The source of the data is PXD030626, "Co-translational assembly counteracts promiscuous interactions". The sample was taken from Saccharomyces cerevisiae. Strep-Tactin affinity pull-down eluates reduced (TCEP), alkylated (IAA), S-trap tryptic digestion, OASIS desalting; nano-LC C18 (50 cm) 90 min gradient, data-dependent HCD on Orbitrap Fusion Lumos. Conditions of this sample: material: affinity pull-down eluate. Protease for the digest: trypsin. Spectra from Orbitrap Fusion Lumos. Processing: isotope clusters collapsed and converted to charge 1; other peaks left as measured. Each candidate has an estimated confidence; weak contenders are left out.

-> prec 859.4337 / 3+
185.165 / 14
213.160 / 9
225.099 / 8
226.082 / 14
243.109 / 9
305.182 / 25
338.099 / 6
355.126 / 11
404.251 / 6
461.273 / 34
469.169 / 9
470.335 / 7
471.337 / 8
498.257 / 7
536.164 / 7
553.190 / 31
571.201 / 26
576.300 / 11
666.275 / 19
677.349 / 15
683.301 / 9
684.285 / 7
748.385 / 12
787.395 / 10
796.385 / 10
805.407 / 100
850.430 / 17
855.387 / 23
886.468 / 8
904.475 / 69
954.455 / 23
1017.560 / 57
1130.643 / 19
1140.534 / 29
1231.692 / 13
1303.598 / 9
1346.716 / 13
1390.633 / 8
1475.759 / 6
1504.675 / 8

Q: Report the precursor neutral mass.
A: Applying (m/z − 1.00728) × 3 yields 2575.279 Da.

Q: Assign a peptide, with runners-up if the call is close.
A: DLAQAGFRQNEDTLLVGATDGVGTK [99%]

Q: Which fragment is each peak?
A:
internal-LV-CO 185.165
internal-LV 213.160
internal-QN 243.109
y3 305.182
y4 404.251
y5 461.273
y6 576.300
y7 677.349
y8 748.385
y9-H2O 787.395
y9 805.407
y17-H2O(2+) 850.430
y10 904.475
y11 1017.560
y12 1130.643
y13 1231.692
y14 1346.716
y15 1475.759

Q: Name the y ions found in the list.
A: y3, y4, y5, y6, y7, y8, y9, y10, y11, y12, y13, y14 and y15.

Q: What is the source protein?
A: Bifunctional purine biosynthetic protein ADE5,7 (ADE57, P07244), residues 493 to 517.

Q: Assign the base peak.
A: m/z 805.407 is due to y9, that is, the last 9 residues (GATDGVGTK), charge 1+.

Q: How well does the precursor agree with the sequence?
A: Theoretical m/z 859.4365; mass error -3.3 ppm.